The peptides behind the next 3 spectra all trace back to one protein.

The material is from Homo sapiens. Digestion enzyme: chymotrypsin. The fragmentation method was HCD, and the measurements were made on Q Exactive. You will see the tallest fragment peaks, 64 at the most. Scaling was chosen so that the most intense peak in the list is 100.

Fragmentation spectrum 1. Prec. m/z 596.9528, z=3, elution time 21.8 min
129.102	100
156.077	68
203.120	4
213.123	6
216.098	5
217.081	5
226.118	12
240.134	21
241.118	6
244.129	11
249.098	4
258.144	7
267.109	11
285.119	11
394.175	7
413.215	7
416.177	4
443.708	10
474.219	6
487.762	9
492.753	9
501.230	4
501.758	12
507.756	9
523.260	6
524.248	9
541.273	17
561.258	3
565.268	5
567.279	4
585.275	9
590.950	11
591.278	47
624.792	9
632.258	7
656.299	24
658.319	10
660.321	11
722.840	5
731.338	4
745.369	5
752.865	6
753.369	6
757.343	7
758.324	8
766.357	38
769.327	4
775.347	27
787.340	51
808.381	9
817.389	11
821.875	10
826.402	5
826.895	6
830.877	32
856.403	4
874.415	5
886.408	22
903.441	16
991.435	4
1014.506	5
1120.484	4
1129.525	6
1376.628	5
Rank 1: KESESVDKVMDQKEH, probability 99%
Peak annotations:
mz,ion
156.077,y1
217.081,int. ES
240.134,b2-H2O
241.118,b2-NH3
244.129,int. DK
258.144,b2
267.109,y2-H2O
285.119,y2
394.175,y6(2+)
413.215,y3
443.708,y7(2+)
474.219,b4
492.753,b9-H2O(2+)
501.230,int. DQKE
501.758,b9(2+)
507.756,y8(2+)
523.260,y4-H2O
524.248,y4-NH3
541.273,y4
565.268,y9(2+)
567.279,b10(2+)
590.950,precursor-H2O(3+)
591.278,precursor-NH3(3+)
624.792,b11(2+)
656.299,y5
658.319,y11(2+)
660.321,b6
722.840,y12(2+)
752.865,b13(2+)
753.369,b13(2+) M+1
758.324,b7-NH3
766.357,y13(2+)
769.327,y6-H2O
775.347,b7
787.340,y6
808.381,b14-H2O(2+)
817.389,b14(2+)
821.875,y14-H2O(2+)
830.877,y14(2+)
886.408,y7
903.441,b8
1014.506,y8
1129.525,y9
1376.628,b12

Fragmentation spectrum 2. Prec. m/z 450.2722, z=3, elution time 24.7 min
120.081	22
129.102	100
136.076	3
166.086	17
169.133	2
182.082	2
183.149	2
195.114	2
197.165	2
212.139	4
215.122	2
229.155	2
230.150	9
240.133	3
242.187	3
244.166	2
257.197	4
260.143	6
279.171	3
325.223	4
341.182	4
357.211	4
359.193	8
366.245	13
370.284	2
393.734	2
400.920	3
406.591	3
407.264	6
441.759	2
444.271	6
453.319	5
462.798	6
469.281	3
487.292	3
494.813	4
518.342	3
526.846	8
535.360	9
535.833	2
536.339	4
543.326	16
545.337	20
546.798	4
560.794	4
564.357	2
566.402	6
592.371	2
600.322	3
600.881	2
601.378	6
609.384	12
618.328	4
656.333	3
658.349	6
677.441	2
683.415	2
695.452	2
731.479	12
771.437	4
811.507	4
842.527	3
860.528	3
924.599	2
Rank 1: MKTKEPVKKIF, probability 99%
Peak annotations:
mz,ion
120.081,immonium F
166.086,y1
260.143,b2
279.171,y2
325.223,int. PVK
341.182,int. TKE-H2O
359.193,int. TKE
366.245,y6(2+)
370.284,int. KKI
406.591,y10(3+)
407.264,y3
444.271,precursor-H2O(3+)
453.319,int. PVKK
494.813,y8(2+)
535.360,y4
545.337,y9(2+)
566.402,int. PVKKI
592.371,b10(2+)
600.322,b5-H2O
609.384,y10(2+)
618.328,b5
731.479,y6
860.528,y7

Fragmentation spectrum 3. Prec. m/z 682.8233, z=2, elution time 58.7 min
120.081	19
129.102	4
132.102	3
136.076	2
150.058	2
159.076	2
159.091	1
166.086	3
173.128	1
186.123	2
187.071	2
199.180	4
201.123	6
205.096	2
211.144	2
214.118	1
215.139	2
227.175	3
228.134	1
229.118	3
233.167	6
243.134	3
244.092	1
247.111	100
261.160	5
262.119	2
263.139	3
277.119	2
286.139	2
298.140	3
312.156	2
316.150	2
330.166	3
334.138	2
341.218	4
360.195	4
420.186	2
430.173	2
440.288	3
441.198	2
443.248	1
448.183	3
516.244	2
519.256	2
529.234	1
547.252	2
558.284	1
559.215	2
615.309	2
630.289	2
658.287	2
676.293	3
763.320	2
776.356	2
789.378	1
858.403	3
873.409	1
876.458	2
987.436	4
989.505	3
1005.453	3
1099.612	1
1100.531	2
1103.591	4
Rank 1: GGFGEVESIELPM, probability 99%
Peak annotations:
mz,ion
120.081,immonium F
150.058,y1
159.076,int. GE-CO
173.128,int. SI-CO
187.071,int. GE
201.123,int. SI
205.096,int. GF
211.144,int. LP
215.139,int. IE-CO
229.118,int. EV
243.134,int. IE
247.111,y2
262.119,b3
286.139,int. GEV
298.140,int. VES-H2O
312.156,int. ESI-H2O
316.150,int. VES
330.166,int. ESI
334.138,int. FGE
360.195,y3
420.186,a5
430.173,b5-H2O
443.248,int. SIEL
448.183,b5
519.256,a6
547.252,b6
658.287,b7-H2O
676.293,b7
763.320,b8
858.403,b9-H2O
987.436,b10-H2O
1005.453,b10
1100.531,b11-H2O

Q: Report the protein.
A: Heterogeneous nuclear ribonucleoprotein D0 (HNRNPD, Q14103).

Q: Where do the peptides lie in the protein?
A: KESESVDKVMDQKEH (146-160), MKTKEPVKKIF (175-185), GGFGEVESIELPM (203-215).

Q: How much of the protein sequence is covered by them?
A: They account for 39 of the protein's 355 residues (11%).